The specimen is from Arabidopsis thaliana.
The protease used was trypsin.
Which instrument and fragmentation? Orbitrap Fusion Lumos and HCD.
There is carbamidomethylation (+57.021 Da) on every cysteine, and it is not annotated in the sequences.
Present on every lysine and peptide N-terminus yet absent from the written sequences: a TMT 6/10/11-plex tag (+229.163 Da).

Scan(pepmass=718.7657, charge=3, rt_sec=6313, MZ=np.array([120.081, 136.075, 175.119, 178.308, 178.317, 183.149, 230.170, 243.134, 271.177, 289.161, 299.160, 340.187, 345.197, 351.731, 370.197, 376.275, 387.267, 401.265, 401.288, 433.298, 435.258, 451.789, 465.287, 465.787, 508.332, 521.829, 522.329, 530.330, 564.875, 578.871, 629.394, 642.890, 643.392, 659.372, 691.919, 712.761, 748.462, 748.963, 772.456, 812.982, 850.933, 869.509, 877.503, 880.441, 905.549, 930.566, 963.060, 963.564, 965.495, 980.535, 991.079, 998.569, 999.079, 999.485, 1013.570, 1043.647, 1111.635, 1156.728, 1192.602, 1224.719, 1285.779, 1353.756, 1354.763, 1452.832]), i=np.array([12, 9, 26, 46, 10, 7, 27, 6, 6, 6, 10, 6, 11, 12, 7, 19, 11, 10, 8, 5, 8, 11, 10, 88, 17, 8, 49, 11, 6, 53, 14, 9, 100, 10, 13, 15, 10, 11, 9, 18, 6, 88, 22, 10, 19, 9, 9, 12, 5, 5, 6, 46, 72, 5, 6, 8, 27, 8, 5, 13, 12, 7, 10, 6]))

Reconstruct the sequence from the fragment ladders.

The precursor's neutral mass is 2153.275 Da, given m/z 718.7657 and charge 3+.

The y ions, taken from the C-terminus, build up from water plus a proton (19.018):
y1 175.119: +156.101 = R
y3 401.288: +226.169 = maybe L/I + L/I
y4 530.330: +129.042 = E
y5 659.372: +129.042 = E
y6 772.456: +113.084 = L/I
y7 869.509: +97.053 = P
y9 1111.635: +242.126 = possibly E + L/I (order not shown)
y10 1224.719: +113.084 = L/I
y11 1353.756: +129.037 = E
y12 1452.832: +99.076 = V
MH+ minus the last y ion: 701.45 = possibly D + K(+229.16), after taking off the terminal +229.16 (order not shown)

Take a proton (1.007) as the start and read the b series from the N-terminus:
b1 345.197: +344.190 = D with the terminal +229.16
b 930.566: +585.369 = an unassigned stretch
b 1043.647: +113.081 = L/I
b 1156.728: +113.081 = L/I
b 1285.779: +129.051 = E

From b 345.197, y 1452.832 and the neutral mass: 357.26 = K(+229.16)

Combined: DKVELLEPLEE{226.169}R. These steps give only the mass of each gap. L = Leu or Ile.

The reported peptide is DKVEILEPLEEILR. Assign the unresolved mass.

- IL: calculated 226.168, observed 226.169
Whole peptide: calculated 2153.271 Da, measured 2153.275.

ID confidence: very strong, 99%
What each peak is:
- y1, 175.119
- y3, 401.288
- y4, 530.330
- y5, 659.372
- y6, 772.456
- y7, 869.509
- y7++, 435.258
- y9, 1111.635
- y10, 1224.719
- y11, 1353.756
- y12, 1452.832
- y13++, 905.549
- b1, 345.197
- b2++, 351.731
- b3++, 401.265
- b4, 930.566
- b4++, 465.787
- b5, 1043.647
- b5++, 522.329
- b6, 1156.728
- b6++, 578.871
- b7, 1285.779
- b7++, 643.392
- b8++, 691.919
- b9++, 748.462
- b10++, 812.982
- b11++, 877.503
- y2-NH3, 271.177
- y8-H2O, 980.535
- precursor-H2O+++, 712.761
- int. EI, 243.134
- int. LEP, 340.187
- tag ion, 230.170
- b9++ M+1, 748.963
- y11 M+1, 1354.763